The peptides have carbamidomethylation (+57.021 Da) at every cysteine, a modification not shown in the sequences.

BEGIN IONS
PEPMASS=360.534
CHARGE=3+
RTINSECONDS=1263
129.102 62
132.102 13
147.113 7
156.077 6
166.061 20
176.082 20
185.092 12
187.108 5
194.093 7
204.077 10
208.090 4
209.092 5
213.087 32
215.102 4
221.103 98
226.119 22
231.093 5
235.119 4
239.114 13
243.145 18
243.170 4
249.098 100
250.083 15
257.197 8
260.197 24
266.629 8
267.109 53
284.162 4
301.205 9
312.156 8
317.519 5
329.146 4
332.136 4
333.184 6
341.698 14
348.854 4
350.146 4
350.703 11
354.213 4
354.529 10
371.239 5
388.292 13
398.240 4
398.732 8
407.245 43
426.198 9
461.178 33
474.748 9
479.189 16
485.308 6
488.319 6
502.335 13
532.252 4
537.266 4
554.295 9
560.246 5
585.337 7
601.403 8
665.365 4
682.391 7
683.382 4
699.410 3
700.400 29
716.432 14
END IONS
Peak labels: y1 (132.102) | int PD-CO (185.092) | int DV-CO (187.108) | int PD (213.087) | int DV (215.102) | b4-H2O++ (231.093) | int HP (235.119) | a2 (239.114) | int NK (243.145) | y2-NH3 (243.170) | b2-H2O (249.098) | int KK (257.197) | y2 (260.197) | b2 (267.109) | y5++ (301.205) | int PDV (312.156) | y8+++ (317.519) | int DVN (329.146) | int HPD (350.146) | parent-H2O+++ (354.529) | int NKK (371.239) | y3 (388.292) | y7-H2O++ (398.240) | y7-NH3++ (398.732) | y7++ (407.245) | int PDVN (426.198) | b4-H2O (461.178) | b8++ (474.748) | b4 (479.189) | y4-NH3 (485.308) | y4 (502.335) | int PDVNK (554.295) | b5-H2O (560.246) | y5 (601.403) | int PDVNKK (682.391) | y6-NH3 (699.410) | y6 (716.432)
Top candidate: EHPDVNKKI, probability 99%
Modified residues: none
Formula: C47H78N14O15
Theoretical neutral mass: 1078.5771 Da
Matched intensity: 58%
Cleavages seen: 8 of 8
Measured neutral mass: 1078.580 Da
Cleavage: one end was not made by the enzyme

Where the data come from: The proteins had been digested by Asp-N. For these measurements the instrument was Orbitrap Exploris 480 and fragmentation was done by HCD.